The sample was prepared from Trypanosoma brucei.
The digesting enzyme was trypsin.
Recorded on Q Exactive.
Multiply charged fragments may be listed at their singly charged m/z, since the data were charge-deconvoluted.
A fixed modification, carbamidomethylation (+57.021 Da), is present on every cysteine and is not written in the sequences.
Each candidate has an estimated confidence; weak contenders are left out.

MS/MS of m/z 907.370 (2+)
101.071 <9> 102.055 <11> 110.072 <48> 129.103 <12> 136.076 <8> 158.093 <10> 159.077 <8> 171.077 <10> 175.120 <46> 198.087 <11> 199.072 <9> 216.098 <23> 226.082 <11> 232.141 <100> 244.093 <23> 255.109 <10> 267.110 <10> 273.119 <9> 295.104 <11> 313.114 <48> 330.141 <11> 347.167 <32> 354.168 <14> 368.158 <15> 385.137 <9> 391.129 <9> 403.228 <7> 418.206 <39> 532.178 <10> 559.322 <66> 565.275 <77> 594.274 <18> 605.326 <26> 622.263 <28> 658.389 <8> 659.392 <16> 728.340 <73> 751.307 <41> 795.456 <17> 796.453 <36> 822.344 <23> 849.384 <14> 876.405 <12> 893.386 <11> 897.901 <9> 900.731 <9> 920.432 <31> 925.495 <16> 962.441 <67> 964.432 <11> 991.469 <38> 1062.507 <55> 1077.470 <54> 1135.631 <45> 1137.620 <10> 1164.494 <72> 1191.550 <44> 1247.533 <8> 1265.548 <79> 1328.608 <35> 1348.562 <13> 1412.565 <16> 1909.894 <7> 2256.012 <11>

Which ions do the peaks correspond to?
175.120: y1 +R, 232.141: y2 +G, 347.167: y3 +D, 418.206: y4 +A, 565.275: y5 +F, 728.340: y6 +Y, 962.441: y8 +SF, 1077.470: y9 +D, 1164.494: y10 +S, 1265.548: y11 +T, 159.077: b2 +GT, 273.119: b3 +N, 158.093: y1-17, 330.141: y3-17, 1247.533: y11-18, 255.109: b3-18, 385.137: b4-17, 532.178: b5-17, 198.087: int(TN-18), 216.098: int(TN), 226.082: int(NE-18), 244.093: int(NE), 391.129: int(NEM(ox)), 102.055: Imm-E, 136.076: Imm-Y

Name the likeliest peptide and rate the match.
GTNEM(ox)TSDSFYFADGR (prob. 0.99)